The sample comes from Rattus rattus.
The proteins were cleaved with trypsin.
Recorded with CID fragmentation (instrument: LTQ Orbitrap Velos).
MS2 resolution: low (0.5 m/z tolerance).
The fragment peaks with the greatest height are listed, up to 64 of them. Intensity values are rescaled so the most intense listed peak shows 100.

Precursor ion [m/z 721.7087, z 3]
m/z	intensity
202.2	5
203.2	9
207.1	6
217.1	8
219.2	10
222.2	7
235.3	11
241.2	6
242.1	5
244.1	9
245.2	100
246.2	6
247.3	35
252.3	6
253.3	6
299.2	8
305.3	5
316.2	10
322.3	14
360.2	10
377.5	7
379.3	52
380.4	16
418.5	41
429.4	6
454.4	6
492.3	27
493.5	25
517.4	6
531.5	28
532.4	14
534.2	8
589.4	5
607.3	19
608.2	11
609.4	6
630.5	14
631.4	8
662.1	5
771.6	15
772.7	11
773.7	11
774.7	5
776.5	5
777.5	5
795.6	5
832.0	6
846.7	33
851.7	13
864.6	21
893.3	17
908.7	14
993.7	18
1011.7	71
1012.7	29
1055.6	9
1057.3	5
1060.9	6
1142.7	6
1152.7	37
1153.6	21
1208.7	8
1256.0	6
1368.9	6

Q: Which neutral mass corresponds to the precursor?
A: Computed: 2162.104 Da. Method: (m/z − 1.00728) × 3.

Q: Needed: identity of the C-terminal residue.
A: It is arginine (R).

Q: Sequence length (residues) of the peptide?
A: The peptide has 16 residues.

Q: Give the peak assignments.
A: 305.3 -> y2-17 | 322.3 -> y2 | 379.3 -> y3 | 380.4 -> y3 M+1 | 418.5 -> b1 | 492.3 -> y4 | 531.5 -> b2 | 589.4 -> y5-18 | 607.3 -> y5 | 630.5 -> b3 | 776.5 -> y7-17 | 846.7 -> b5-18 | 864.6 -> b5 | 893.3 -> b13^2+ | 993.7 -> b6-18 | 1011.7 -> b6 | 1012.7 -> b6 M+1 | 1055.6 -> y9 | 1152.7 -> y10 | 1153.6 -> y10 M+1

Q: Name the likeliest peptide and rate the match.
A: [+304.2054]-IIVM[+15.9949]SFPM[+15.9949]DSVDIGFR, 0.99

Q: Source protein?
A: Auxilin (Dnajc6, A0A8I6AMT9, Rattus norvegicus), residues 128 to 143.